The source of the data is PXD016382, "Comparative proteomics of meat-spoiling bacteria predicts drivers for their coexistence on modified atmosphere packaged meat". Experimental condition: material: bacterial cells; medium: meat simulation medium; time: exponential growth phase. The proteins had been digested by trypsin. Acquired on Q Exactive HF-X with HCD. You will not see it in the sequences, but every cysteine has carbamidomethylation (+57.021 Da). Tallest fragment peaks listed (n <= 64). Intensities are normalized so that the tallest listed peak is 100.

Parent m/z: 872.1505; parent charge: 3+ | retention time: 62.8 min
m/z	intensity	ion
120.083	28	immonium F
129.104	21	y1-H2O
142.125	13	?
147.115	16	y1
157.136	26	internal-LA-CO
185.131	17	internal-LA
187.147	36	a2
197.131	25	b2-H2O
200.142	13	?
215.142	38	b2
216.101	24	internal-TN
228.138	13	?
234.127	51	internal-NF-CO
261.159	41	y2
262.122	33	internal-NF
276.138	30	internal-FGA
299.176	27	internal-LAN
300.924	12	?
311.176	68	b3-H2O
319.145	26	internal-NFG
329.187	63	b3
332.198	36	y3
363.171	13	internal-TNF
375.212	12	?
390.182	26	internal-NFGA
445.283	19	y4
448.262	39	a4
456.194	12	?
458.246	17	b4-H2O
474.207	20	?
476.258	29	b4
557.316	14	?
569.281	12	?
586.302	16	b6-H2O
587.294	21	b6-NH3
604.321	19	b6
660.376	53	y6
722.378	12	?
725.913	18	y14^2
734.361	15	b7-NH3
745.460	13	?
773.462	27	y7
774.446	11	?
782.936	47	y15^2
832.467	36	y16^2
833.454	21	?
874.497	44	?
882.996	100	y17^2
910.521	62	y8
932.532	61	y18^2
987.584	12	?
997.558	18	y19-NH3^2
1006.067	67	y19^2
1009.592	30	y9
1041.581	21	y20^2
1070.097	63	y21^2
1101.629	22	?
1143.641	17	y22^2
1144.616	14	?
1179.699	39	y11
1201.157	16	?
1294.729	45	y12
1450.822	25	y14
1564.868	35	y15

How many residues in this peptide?
25 residues long.

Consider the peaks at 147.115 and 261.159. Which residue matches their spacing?
The two peaks differ by 114.044; this matches asparagine (N), residue mass 114.043.

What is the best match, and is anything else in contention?
LTNFGAFVTVNGVDGLVHISQLANK 0.99

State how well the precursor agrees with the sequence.
Calculation gives m/z 872.1378, hence an error of +14.6 ppm.

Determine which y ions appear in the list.
y1, y2, y3, y4, y6, y7, y8, y9, y11, y12, y14, y15, y16, y17, y18, y19, y20, y21 and y22.